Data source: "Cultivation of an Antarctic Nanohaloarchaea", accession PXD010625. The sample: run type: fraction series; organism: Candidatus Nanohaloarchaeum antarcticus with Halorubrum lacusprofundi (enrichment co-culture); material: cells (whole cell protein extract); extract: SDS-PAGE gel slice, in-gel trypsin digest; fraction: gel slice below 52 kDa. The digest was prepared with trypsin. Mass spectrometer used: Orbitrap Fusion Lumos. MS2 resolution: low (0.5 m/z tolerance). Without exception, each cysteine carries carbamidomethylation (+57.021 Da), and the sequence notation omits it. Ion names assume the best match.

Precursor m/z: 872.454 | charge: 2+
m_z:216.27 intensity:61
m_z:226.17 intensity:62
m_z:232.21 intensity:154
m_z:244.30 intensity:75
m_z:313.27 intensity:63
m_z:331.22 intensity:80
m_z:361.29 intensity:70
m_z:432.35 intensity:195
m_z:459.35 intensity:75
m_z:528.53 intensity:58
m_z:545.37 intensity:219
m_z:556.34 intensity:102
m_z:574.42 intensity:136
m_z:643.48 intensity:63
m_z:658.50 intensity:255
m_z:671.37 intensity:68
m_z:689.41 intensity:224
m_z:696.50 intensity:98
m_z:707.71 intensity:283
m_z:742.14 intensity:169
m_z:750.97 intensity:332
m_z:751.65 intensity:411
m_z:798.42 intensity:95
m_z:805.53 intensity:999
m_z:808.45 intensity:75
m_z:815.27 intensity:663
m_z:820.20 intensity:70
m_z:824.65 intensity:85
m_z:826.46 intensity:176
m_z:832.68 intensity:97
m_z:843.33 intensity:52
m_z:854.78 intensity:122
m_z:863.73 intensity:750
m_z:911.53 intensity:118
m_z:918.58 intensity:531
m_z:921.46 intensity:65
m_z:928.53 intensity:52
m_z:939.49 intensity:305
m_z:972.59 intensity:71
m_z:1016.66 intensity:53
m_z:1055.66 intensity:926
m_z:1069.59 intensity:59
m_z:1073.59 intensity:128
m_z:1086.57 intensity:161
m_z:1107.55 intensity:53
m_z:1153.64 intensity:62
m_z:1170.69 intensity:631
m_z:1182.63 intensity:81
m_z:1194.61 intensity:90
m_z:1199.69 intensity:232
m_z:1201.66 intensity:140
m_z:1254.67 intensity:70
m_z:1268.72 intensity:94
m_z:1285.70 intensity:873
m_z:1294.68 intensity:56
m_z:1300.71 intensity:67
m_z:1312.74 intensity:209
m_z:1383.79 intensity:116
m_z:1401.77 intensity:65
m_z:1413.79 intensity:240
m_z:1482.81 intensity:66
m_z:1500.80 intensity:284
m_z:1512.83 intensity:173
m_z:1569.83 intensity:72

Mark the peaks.
232.21 y_2 +GR
361.29 y_3 +E
432.35 y_4 +A
545.37 y_5 +L
658.50 y_6 +L
805.53 y_7 +F
918.58 y_8 +L
1055.66 y_9 +H
1170.69 y_10 +D
1285.70 y_11 +D
643.48 y_11 2+
1413.79 y_12 +K
707.71 y_12 2+
1500.80 y_13 +S
750.97 y_13 2+
815.27 y_14 2+ +K
244.30 b_2 +DK
331.22 b_3 +S
459.35 b_4 +K
574.42 b_5 +D
689.41 b_6 +D
826.46 b_7 +H
939.49 b_8 +L
1086.57 b_9 +F
1199.69 b_10 +L
1312.74 b_11 +L
1383.79 b_12 +A
1512.83 b_13 +E
1569.83 b_14 +G
1153.64 y_10-NH3
1268.72 y_11-NH3
1482.81 y_13-H2O
742.14 y_13-H2O 2+
226.17 b_2-H2O
313.27 b_3-H2O
556.34 b_5-H2O
671.37 b_6-H2O
808.45 b_7-H2O
921.46 b_8-H2O
1069.59 b_9-NH3
1182.63 b_10-NH3
1294.68 b_11-H2O
216.27 a_2
798.42 a_7
911.53 a_8
863.73 p-H2O 2+

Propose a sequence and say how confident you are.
{"DKSKDDHLFLLAEGR": 0.99}